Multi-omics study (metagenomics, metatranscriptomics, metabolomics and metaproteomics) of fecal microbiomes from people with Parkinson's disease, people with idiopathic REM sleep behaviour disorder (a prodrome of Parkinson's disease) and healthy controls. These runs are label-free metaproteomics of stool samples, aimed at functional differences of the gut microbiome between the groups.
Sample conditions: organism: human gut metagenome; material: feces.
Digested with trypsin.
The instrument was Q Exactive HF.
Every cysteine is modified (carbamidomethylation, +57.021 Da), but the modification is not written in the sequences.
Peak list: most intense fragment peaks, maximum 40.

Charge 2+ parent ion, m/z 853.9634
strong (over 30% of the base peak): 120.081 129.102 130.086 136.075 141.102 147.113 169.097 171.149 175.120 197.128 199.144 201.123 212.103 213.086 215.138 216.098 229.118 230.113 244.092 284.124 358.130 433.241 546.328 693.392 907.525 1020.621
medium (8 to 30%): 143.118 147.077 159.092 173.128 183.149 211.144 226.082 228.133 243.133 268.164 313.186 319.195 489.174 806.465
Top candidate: VVNENMITLFLNTAK
Match probability: 99%
Mods: none
Molecular formula: C76H127N19O23S
Monoisotopic mass: 1705.9073 Da
Intensity explained: 45%
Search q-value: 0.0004
Measured neutral mass: 1705.912 Da
Order not fixed by the main ion series: E4-M6, T13-A14
Interpreted peaks: 120.081 [imm. F] | 129.102 [y1-H2O] | 907.525 [y8] | 171.149 [a2] | 147.113 [y1] | 201.123 [y2-NH3] | 199.144 [b2] | 546.328 [y5] | 1020.621 [y9] | 693.392 [y6] | 433.241 [y4] | 130.086 [y1-NH3] | 313.186 [b3] | 489.174 [int(NENM)] | 806.465 [y7] | 319.195 [y3]